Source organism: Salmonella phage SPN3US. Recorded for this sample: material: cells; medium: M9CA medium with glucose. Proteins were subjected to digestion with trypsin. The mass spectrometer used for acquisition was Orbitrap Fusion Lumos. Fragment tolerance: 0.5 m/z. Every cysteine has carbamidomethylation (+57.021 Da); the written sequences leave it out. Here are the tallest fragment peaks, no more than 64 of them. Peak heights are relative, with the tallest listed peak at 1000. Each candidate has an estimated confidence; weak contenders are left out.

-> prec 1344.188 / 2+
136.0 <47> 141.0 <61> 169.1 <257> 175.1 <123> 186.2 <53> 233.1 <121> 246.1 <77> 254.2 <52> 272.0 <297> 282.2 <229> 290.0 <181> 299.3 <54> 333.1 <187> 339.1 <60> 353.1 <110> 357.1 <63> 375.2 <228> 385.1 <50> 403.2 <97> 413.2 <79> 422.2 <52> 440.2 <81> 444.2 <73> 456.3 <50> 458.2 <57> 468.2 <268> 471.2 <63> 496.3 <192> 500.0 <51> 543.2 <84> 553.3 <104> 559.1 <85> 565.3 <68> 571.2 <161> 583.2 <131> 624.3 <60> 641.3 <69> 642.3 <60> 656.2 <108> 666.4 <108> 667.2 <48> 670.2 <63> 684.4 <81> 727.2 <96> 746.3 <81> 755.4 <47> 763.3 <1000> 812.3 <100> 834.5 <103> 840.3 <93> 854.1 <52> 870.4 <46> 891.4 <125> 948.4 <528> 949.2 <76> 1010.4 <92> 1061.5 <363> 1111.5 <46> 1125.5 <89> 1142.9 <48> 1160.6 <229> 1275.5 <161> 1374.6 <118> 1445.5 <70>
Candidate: MTGLPAIADDSGLAVDVLGGAPGIYSAR 0.99
Modified residues: none
Formula: C117H191N31O39S
Neutral mass: 2686.361 Da
Peak assignments:
m/z 136.0: imm(Y)
m/z 175.1: y1
m/z 233.1: b2
m/z 246.1: y2
m/z 272.0: b3-H2O
m/z 290.0: b3
m/z 333.1: y3
m/z 375.2: a4
m/z 385.1: b4-H2O
m/z 403.2: b4
m/z 496.3: y4
m/z 543.2: a6
m/z 553.3: b6-H2O
m/z 571.2: b6
m/z 656.2: a7
m/z 666.4: y6 or b7-H2O
m/z 684.4: b7
m/z 746.3: y7-NH3
m/z 755.4: b8
m/z 763.3: y7
m/z 834.5: y8
m/z 870.4: b9
m/z 891.4: y9
m/z 948.4: y10
m/z 949.2: y10 isotope
m/z 1061.5: y11
m/z 1111.5: b12-H2O
m/z 1142.9: y24 2+
m/z 1160.6: y12
m/z 1275.5: y13
m/z 1374.6: y14